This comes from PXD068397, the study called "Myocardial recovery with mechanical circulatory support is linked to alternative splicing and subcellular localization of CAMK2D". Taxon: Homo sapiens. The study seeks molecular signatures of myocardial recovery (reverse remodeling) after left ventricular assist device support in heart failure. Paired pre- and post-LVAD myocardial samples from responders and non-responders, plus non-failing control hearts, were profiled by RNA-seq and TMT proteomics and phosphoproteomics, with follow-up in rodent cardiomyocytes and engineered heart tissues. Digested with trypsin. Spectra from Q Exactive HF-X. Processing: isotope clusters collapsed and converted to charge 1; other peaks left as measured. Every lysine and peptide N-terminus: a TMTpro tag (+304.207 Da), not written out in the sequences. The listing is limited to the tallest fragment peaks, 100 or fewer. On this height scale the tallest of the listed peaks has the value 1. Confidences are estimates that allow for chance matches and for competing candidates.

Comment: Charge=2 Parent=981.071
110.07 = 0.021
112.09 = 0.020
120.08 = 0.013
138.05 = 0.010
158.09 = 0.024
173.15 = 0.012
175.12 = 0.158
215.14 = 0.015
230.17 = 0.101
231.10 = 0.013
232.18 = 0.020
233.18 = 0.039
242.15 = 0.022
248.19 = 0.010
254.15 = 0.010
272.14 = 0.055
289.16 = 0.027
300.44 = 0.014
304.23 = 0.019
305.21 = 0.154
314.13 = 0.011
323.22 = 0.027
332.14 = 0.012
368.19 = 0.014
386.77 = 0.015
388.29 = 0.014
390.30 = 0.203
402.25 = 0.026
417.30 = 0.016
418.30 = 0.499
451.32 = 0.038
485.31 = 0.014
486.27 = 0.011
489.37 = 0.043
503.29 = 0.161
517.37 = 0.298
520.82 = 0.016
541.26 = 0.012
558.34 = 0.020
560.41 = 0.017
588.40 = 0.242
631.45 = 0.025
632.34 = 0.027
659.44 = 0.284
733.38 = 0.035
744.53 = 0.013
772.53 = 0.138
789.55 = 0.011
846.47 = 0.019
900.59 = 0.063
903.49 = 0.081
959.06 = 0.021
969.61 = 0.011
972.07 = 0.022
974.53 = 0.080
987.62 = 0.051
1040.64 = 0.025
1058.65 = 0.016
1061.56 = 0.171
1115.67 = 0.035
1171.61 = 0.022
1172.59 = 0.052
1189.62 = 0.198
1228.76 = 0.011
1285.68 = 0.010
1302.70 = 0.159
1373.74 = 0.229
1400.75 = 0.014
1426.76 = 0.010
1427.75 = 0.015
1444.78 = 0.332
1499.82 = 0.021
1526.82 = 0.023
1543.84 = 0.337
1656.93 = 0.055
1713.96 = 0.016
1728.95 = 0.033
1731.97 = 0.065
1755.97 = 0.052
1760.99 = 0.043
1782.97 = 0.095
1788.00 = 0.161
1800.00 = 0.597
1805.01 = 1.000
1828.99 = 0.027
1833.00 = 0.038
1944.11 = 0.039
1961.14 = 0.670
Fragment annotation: imm R-NH3 (112.09), y1-NH3 (158.09), y1 (175.12), int. LT (215.14), int. TE (231.10), int. IQ (242.15), y2-NH3 (272.14), y2 (289.16), cleaved tag (305.21), int. TET-H2O (314.13), int. TET (332.14), a1 (390.30), y3 (402.25), b1 (418.30), y4-NH3 (486.27), a2 (489.37), y4 (503.29), b2 (517.37), a3 (560.41), b3 (588.40), a4 (631.45), y5 (632.34), b4 (659.44), y6 (733.38), a5 (744.53), b5 (772.53), y7 (846.47), b6 (900.59), y8 (903.49), b7-H2O (969.61), p-H2O 2+ (972.07), y9 (974.53), b7 (987.62), b8-H2O (1040.64), b8 (1058.65), y10 (1061.56), b9 (1115.67), y11-H2O (1171.61), y11-NH3 (1172.59), y11 (1189.62), b10 (1228.76), y12-NH3 (1285.68), y12 (1302.70), y13 (1373.74), y14-H2O (1426.76), y14-NH3 (1427.75), y14 (1444.78), y15-NH3 (1526.82), y15 (1543.84), p (1961.14)
Top candidate: LVAAIQSAGLTETLNR
Certainty: 99%
Mods: only the fixed ones
Elemental formula: C79[13C]7H150N22[15N]2O27
Source protein: Transforming growth factor-beta-induced protein ig-h3 (TGFBI, Q15582)
Residues: 518-533
Neutral mass: 1960.127 Da
Cleavage: one end was not made by the enzyme
Order not fixed by the main ion series: none